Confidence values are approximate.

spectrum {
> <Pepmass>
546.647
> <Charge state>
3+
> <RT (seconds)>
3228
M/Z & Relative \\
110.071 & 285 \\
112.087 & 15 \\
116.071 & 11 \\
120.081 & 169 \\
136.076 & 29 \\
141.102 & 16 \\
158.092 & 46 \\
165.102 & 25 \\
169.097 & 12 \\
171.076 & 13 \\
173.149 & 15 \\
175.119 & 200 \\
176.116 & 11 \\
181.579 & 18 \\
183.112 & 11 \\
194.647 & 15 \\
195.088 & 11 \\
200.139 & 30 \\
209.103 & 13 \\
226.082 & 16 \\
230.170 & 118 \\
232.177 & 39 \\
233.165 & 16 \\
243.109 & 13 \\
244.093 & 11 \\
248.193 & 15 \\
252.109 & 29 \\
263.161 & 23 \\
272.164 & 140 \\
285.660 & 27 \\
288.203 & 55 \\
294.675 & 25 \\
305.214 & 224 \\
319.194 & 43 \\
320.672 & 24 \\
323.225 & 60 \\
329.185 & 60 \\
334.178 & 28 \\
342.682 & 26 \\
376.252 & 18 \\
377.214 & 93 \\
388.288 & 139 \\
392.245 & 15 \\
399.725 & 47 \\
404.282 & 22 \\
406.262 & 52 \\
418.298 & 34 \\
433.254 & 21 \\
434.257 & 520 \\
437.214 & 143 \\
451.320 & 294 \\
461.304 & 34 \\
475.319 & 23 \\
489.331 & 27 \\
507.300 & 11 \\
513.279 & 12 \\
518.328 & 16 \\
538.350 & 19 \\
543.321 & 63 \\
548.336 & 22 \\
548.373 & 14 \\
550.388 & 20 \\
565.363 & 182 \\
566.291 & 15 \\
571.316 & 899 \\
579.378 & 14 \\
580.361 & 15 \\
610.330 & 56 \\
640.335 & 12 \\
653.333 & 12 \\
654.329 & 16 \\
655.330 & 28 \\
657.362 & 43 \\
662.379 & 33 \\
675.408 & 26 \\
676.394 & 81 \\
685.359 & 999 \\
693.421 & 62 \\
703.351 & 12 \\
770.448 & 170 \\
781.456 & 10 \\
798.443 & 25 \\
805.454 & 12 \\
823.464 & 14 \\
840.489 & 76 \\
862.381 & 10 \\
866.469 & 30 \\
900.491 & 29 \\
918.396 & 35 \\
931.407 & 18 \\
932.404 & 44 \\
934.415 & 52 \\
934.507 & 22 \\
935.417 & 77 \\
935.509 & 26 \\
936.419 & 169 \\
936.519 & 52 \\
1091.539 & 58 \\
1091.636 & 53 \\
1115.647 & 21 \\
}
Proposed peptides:
1) [TMTpro]-EHNIFQNK[TMTpro] (0.99)
Bonds covered: 7 of 7 | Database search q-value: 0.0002 | From protein: Kinectin (Ktn1, Q61595) | Order taken from the database: none
Peak assignments:
110.07 → imm(H)
120.08 → imm(F)
243.11 → QN internal
252.11 → HN internal
305.21 → cleaved tag
334.18 → b3-H2O 2+
399.73 → b4 2+
406.26 → a1
434.26 → b1
451.32 → y1
543.32 → a2
548.34 → y2-NH3
565.36 → y2
571.32 → b2
657.36 → a3
675.41 → y3-H2O
676.39 → y3-NH3
685.36 → b3
693.42 → y3
770.45 → a4
798.44 → b4
823.46 → y4-NH3
840.49 → y4

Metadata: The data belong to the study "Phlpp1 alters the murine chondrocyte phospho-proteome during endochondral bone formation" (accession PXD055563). Organism of origin: Mus musculus. Sample details: material: chondrocytes; extract: total protein (unenriched); fraction: 08. The digestion used trypsin. MS/MS acquired on Orbitrap Fusion Lumos.